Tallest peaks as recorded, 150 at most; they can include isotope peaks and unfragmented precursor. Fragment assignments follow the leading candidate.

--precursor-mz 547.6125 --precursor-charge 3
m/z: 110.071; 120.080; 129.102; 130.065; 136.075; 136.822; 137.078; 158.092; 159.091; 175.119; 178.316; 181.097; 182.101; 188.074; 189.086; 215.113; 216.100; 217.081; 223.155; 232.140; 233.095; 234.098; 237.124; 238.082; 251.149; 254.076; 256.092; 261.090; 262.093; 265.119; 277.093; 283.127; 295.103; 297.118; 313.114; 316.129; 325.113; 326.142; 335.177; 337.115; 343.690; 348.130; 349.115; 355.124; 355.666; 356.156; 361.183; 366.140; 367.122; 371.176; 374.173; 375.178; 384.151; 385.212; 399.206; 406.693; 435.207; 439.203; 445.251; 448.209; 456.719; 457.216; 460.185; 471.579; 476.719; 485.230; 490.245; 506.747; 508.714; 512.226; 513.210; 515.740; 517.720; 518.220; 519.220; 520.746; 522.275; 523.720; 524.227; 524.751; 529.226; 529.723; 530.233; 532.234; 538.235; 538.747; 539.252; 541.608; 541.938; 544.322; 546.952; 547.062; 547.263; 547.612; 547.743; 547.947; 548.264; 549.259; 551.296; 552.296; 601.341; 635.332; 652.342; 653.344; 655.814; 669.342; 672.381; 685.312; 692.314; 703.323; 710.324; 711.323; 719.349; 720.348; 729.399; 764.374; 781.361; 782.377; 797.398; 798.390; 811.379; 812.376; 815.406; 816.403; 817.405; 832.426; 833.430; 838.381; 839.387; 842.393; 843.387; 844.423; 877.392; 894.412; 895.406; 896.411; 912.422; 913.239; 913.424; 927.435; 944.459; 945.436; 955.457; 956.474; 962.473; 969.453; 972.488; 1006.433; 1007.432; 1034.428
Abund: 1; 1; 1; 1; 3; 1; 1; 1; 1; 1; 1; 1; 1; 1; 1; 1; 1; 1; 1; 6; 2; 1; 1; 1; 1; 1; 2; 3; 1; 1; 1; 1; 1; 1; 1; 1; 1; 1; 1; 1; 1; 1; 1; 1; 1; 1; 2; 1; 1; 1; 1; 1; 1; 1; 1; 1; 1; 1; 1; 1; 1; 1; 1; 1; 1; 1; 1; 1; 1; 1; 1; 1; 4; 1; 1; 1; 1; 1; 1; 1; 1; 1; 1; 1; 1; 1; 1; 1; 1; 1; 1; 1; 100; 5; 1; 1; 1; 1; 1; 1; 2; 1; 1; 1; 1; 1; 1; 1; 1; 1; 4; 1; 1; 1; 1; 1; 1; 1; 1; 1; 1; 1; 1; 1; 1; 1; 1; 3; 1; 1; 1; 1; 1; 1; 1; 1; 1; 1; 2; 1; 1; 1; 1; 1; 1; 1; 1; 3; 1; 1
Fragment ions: {"175.119": "y1", "232.140": "y2", "445.251": "y4", "544.322": "y5", "601.341": "y6", "672.381": "y7", "729.399": "y8", "844.423": "y9", "972.488": "y10", "471.579": "y13+++", "764.374": "y14++", "522.275": "b4", "669.342": "b5", "335.177": "b5++", "797.398": "b6", "399.206": "b6++", "912.422": "b7", "456.719": "b7++", "969.453": "b8", "485.230": "b8++", "520.746": "b9++", "549.259": "b10++", "655.814": "b12++", "158.092": "y1-NH3", "215.113": "y2-NH3", "955.457": "y10-NH3", "894.412": "b7-H2O", "895.406": "b7-NH3", "448.209": "b7-NH3++", "476.719": "b8-NH3++", "541.608": "p-H2O+++", "541.938": "p-NH3+++", "547.612": "p+++", "110.071": "imm(H)", "120.080": "imm(F)", "457.216": "b7++ M+1", "547.947": "p+++ M+1", "896.411": "b7-NH3 M+1"}
Shortlist:
  LDRHFQN[Deamidated]GAGVNVGR, probability 99%
PTMs: deamidation on N7
Error: -1.4 ppm
Backbone bonds with an ion: 13 of 14

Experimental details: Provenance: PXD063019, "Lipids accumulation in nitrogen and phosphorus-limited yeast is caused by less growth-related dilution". The study's record names Yarrowia lipolytica and Rhodotorula toruloides. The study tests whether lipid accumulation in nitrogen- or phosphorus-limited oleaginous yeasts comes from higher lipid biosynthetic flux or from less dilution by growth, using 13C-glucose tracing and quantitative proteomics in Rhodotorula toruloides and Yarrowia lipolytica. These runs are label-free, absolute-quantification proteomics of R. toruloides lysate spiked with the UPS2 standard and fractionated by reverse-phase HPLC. Experimental condition: strain: IFO0880; material: cells; method: label-free data-dependent acquisition, Orbitrap Fusion Lumos. The protein sample was treated with trypsin for digestion. Frag. method: HCD.